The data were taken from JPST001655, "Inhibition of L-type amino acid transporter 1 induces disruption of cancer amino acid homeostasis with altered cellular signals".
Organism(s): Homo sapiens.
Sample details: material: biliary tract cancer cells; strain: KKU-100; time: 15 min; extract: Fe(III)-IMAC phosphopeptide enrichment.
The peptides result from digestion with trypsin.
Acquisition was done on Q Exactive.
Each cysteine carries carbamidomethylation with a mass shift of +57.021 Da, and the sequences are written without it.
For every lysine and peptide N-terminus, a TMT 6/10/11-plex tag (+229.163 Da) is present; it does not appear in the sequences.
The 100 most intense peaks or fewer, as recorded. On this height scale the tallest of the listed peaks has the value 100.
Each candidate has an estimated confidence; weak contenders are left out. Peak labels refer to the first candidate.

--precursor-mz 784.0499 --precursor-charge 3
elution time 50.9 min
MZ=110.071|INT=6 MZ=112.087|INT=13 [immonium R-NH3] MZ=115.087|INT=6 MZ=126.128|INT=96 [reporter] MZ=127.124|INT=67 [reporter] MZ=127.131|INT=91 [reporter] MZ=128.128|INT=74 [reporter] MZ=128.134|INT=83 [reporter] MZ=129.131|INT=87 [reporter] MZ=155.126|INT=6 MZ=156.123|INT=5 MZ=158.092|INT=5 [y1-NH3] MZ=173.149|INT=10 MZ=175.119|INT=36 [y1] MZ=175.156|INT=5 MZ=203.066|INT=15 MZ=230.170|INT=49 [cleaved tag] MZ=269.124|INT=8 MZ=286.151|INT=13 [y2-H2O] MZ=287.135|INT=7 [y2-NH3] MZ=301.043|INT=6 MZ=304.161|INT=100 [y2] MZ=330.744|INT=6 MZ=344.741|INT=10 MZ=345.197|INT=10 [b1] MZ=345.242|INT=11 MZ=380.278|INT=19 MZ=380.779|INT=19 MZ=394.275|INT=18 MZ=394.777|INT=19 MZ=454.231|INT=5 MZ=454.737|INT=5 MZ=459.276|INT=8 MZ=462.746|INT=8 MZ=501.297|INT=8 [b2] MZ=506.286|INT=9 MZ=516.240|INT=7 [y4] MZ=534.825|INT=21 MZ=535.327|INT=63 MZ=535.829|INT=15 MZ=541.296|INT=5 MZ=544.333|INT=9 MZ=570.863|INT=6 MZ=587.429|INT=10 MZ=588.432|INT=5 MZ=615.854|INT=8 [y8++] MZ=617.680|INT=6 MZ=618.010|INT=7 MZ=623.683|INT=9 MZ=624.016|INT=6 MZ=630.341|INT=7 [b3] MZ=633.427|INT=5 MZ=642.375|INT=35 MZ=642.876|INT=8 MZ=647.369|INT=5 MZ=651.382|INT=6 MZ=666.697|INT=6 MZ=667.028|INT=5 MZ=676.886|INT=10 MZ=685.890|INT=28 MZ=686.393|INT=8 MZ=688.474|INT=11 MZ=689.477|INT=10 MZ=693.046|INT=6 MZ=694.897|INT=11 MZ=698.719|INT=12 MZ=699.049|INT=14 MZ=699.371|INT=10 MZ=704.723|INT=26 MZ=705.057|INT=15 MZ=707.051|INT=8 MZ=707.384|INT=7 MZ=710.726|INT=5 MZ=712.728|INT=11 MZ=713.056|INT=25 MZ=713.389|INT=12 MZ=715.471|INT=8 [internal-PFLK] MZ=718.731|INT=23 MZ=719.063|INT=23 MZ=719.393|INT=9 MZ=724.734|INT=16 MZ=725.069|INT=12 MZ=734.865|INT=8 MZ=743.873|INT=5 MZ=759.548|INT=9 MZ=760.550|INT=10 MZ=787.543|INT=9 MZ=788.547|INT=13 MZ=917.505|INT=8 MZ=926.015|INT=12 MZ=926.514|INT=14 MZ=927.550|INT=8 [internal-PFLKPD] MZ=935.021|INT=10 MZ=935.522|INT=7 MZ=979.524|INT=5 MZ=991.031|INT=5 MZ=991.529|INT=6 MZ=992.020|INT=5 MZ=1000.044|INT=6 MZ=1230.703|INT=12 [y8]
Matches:
* DRES(ph)RS(ph)PFLKPDER: 0.99
Modifications: phosphorylation on S4 and phosphorylation on S6
Formula: C89[13C]8H160N26[15N]2O35P2
Share of listed intensity explained: 47%
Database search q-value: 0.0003
Source protein: Splicing factor, arginine/serine-rich 19 (SCAF1, Q9H7N4)
Position in protein: 869-882
Species: Homo sapiens
Observed mass: 2349.128 Da
Order not fixed by the main ion series: S4-S6, P7-K10, P11-D12